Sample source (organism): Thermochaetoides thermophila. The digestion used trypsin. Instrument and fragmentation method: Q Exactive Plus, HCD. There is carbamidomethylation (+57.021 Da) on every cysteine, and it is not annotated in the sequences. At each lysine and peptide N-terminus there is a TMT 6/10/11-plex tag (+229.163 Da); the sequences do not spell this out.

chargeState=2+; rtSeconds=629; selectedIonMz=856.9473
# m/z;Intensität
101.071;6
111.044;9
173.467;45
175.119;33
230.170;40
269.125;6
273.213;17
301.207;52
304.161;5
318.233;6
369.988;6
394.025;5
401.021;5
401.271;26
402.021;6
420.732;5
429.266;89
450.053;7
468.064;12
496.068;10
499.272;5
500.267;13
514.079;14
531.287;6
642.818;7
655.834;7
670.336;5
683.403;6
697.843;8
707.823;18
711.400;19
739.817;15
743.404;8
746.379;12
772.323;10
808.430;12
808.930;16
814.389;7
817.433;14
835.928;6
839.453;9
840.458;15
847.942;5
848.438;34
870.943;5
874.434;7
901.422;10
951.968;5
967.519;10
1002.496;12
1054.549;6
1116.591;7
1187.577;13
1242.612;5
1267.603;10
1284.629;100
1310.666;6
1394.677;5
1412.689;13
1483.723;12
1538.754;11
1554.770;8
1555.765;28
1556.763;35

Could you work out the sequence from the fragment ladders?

Precursor: m/z 856.9473; charge: 2+; neutral mass: 1711.880 Da.

y-ion ladder, read starting at the C-terminus, from H2O plus a proton (19.018):
y1 175.119: +156.101 = R
y2 304.161: +129.042 = E
y4 531.287: +227.126 = tentatively A + R, or L/I + N, or Q + V, order unknown
y6 746.379: +215.092 = tentatively N + T, or Q + S, order unknown
y7 874.434: +128.055 = Q
y8 1002.496: +128.062 = Q
y10 1187.577: +185.081 = tentatively A + N, or G + Q, order unknown
y11 1284.629: +97.052 = P
y12 1412.689: +128.060 = Q
Taking the last y ion from MH+ leaves 300.20 = A with the terminal +229.16

b series from the N-terminal end, starting value H+ (1.007):
b1 301.207: +300.200 = A with the terminal +229.16
b2 429.266: +128.059 = Q
b? 711.400: +282.134 = a stretch that the mass alone does not identify
b? 839.453: +128.053 = Q
b? 967.519: +128.066 = Q
b? 1054.549: +87.030 = S
b? 1310.666: +256.117 = perhaps Q + Q
Beyond the last b ion, up to the whole peptide (MH+, less water): 384.21 = a stretch that the mass alone does not identify

The complement of y 531.287 lies 128.06 from b 1054.549: Q
The complement of y 531.287 lies 128.06 from b 1310.666: Q
The complement of y 304.161 lies 99.07 from b 1310.666: V

That gives AQP<185.081>QQSQQVER; these steps do not settle the rest.

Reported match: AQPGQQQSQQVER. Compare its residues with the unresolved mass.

The gap of 185.081 is GQ, calculated 185.080.
Total: 1711.880 Da calculated, 1711.880 Da from the precursor.

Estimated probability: 99%
Identified fragments: 175.119 y1, 304.161 y2, 531.287 y4, 746.379 y6, 874.434 y7, 1002.496 y8, 1187.577 y10, 1284.629 y11, 642.818 y11(2+), 1412.689 y12, 301.207 b1, 429.266 b2, 711.400 b5, 839.453 b6, 967.519 b7, 1054.549 b8, 1310.666 b10, 1267.603 y11-NH3, 1394.677 y12-H2O, 697.843 y12-H2O(2+), 273.213 a1, 401.271 a2, 683.403 a5, 847.942 precursor-H2O(2+), 848.438 precursor-NH3(2+), 101.071 imm Q, 230.170 intact tag